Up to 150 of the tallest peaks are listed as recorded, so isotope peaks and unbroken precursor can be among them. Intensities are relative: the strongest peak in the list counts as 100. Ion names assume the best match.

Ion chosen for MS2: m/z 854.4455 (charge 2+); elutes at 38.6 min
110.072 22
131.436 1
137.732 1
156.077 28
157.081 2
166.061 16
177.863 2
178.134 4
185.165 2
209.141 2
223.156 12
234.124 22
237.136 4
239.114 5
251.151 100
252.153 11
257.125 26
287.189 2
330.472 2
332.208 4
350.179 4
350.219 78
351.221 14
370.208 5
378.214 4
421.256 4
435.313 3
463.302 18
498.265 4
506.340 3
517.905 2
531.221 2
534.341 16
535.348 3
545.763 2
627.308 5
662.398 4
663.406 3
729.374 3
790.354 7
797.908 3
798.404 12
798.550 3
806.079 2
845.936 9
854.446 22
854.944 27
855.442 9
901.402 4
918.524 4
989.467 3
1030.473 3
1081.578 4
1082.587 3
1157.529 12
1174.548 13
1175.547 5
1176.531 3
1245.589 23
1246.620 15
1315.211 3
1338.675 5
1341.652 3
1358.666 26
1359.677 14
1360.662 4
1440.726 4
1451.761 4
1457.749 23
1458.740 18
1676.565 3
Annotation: 156.077 = y_1, 257.125 = y_2, 370.208 = y_3, 498.265 = y_4, 627.308 = y_5, 1174.548 = y_9, 1245.589 = y_10, 1358.666 = y_11, 1457.749 = y_12, 729.374 = y_12²⁺, 797.908 = y_13²⁺, 251.151 = b_2, 350.219 = b_3, 463.302 = b_4, 534.341 = b_5, 662.398 = b_6, 918.524 = b_8, 1081.578 = b_9, 1338.675 = b_11, 1451.761 = b_12, 239.114 = y_2-H2O, 901.402 = y_7-NH3, 1157.529 = y_9-NH3, 1341.652 = y_11-NH3, 1440.726 = y_12-NH3, 332.208 = b_3-H2O, 223.156 = a_2, 845.936 = precursor-NH3²⁺, 854.446 = precursor²⁺, 209.141 = int HV-CO, 237.136 = int HV, 421.256 = int HVLA, 110.072 = imm(H), 157.081 = y_1 M+1, 252.153 = b_2 M+1, 351.221 = b_3 M+1, 535.348 = b_5 M+1, 663.406 = b_6 M+1, 854.944 = precursor²⁺ M+1, 855.442 = precursor²⁺ M+2, 1082.587 = b_9 M+1, 1175.547 = y_9 M+1, 1359.677 = y_11 M+1, 1458.740 = y_12 M+1
Assignment: LHVLAQQQYEQLTH [confident]
Modified residues: none | Calculated mass: 1706.8740 Da | Protein: Putative methyltransferase NSUN7 (NSUN7, Q8NE18) | Observed mass: 1706.876 Da | Residues whose order the peaks leave open: none

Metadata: The sample was obtained from Homo sapiens. The technique used to fragment the peptides was HCD.